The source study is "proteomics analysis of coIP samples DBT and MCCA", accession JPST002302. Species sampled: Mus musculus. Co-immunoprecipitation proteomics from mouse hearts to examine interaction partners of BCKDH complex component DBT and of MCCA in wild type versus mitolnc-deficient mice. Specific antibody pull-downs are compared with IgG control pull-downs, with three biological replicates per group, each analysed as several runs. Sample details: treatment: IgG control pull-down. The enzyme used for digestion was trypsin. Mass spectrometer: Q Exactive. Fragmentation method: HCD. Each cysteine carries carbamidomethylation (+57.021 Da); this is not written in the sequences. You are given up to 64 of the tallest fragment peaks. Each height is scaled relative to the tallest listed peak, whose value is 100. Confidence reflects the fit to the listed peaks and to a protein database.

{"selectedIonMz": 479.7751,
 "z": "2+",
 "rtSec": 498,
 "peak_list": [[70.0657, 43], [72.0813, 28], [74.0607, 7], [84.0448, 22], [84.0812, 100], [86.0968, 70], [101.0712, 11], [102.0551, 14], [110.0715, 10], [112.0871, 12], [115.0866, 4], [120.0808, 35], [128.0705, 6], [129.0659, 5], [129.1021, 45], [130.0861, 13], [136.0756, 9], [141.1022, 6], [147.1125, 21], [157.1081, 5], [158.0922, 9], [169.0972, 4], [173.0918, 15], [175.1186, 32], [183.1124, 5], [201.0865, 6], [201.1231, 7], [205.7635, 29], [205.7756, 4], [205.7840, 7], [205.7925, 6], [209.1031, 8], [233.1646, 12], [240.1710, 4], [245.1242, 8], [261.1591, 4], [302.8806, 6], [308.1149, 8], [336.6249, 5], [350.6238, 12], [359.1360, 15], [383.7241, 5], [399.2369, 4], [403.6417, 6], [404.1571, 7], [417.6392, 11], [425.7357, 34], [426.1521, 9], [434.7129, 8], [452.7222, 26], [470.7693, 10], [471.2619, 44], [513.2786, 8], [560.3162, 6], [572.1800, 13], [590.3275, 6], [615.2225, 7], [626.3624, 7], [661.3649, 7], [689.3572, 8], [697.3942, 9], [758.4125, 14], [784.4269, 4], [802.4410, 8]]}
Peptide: RLENLASR, high
Modifications: none
Calculated monoisotopic mass: 957.5356 Da
Precursor error: +0.1 ppm
Matched intensity: 30%
Species: Mus musculus
Observed mass: 957.536 Da
Residues the ladder does not order: none
Annotation:
- Imm-E-H2O, 84.0448
- Imm-L/I, 86.0968
- Imm-E, 102.0551
- Imm-R-NH3, 112.0871
- y1-H2O+, 157.1081
- y1-NH3+, 158.0922
- y1+, 175.1186
- y2-NH3+, 245.1242
- b3+, 399.2369
- precursor-H2O++, 470.7693
- precursor-NH3++, 471.2619
- b4+, 513.2786
- y5+, 560.3162
- b5+, 626.3624
- y6+, 689.3572
- b6+, 697.3942
- b7+, 784.4269
- y7+, 802.4410